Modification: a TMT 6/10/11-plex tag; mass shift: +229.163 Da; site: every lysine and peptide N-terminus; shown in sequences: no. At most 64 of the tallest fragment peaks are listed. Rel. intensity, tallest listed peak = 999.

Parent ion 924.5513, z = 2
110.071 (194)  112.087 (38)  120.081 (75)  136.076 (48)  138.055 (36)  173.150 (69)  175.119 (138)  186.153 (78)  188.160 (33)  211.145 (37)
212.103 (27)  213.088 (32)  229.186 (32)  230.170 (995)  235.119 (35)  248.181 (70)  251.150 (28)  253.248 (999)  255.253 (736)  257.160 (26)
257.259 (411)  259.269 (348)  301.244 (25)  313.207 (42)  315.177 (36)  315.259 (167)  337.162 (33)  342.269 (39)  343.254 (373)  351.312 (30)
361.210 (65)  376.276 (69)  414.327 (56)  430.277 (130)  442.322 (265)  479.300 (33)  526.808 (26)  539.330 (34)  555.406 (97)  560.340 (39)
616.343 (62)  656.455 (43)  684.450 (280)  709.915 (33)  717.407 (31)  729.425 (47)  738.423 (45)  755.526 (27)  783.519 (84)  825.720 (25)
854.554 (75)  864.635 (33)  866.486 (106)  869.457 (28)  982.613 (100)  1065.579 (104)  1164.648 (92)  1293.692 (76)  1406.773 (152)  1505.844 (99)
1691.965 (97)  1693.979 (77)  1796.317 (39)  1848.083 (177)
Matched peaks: 110.071 immonium H, 112.087 immonium R-NH3, 175.119 y1, 230.170 cleaved tag, 257.160 y2-NH3, 315.259 a1, 337.162 internal-AQH, 343.254 b1, 414.327 a2, 430.277 y4, 442.322 b2, 555.406 b3, 560.340 b8 2+, 616.343 y6, 656.455 a4, 684.450 b4, 709.915 b11 2+, 729.425 y7, 738.423 b12 2+, 755.526 a5, 783.519 b5, 854.554 b6, 866.486 y8, 982.613 b7, 1065.579 y10, 1164.648 y11, 1293.692 y12, 1406.773 y13, 1505.844 y14, 1848.083 precursor
Hits:
1) LVLEVAQHLGEGVVR (near certain)
PTMs: only the fixed ones
Calculated mass: 1847.0832 Da
Precursor error: +2.6 ppm
Intensity explained: 52%
Backbone bonds with an ion: 12 of 14
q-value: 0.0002
Protein match: ATP synthase subunit beta (KIW84_065960, A0A9D4WEE2)
Position in protein: 134-148
Precursor neutral mass: 1847.088 Da

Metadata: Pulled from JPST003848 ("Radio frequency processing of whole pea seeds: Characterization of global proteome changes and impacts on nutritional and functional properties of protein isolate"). The sample was sourced from Lathyrus oleraceus subsp. oleraceus. Sample details: material: seed protein isolate. Proteolysis: trypsin. The measurements were made on Q Exactive.